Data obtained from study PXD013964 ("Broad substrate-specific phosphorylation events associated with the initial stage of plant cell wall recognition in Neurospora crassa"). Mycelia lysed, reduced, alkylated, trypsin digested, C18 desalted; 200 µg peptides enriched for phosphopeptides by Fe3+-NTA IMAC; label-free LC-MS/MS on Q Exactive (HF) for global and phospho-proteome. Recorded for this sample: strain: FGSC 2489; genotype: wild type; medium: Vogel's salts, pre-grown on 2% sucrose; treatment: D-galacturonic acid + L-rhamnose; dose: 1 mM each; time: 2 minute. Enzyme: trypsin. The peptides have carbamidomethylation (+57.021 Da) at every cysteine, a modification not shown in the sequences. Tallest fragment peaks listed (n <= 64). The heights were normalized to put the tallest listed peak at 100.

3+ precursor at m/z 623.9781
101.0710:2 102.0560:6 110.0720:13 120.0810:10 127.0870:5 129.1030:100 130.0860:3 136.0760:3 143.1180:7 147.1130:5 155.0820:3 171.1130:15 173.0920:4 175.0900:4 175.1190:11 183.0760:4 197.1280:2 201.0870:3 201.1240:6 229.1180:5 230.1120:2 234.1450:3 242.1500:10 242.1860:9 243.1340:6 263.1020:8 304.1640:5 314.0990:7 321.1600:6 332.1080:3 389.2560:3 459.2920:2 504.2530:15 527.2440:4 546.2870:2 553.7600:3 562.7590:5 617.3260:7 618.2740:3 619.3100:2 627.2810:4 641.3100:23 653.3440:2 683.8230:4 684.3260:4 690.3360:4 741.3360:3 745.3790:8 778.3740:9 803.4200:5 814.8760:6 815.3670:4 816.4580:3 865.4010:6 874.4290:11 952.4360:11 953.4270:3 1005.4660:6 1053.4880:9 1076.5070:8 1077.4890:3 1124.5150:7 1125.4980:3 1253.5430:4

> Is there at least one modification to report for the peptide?
No, nothing to report.

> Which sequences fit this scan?
LKFDLEATSSHHSNQR [almost certain]

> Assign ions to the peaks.
y1: 175.1190
y4: 504.2530
y5: 641.3100
y5++: 321.1600
y6: 778.3740
y7: 865.4010
y8: 952.4360
y9: 1053.4880
y9++: 527.2440
y10: 1124.5150
y10++: 562.7590
y11: 1253.5430
y11++: 627.2810
y12++: 683.8230
y13++: 741.3360
y14++: 814.8760
b2: 242.1860
b3: 389.2560
y10-H2O++: 553.7600
y11-H2O++: 618.2740
immonium Q: 101.0710
immonium E: 102.0560
immonium H: 110.0720
immonium F: 120.0810
y12++ iso1: 684.3260

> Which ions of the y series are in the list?
y1, y4, y5, y6, y7, y8, y9, y10, y11, y12, y13 and y14.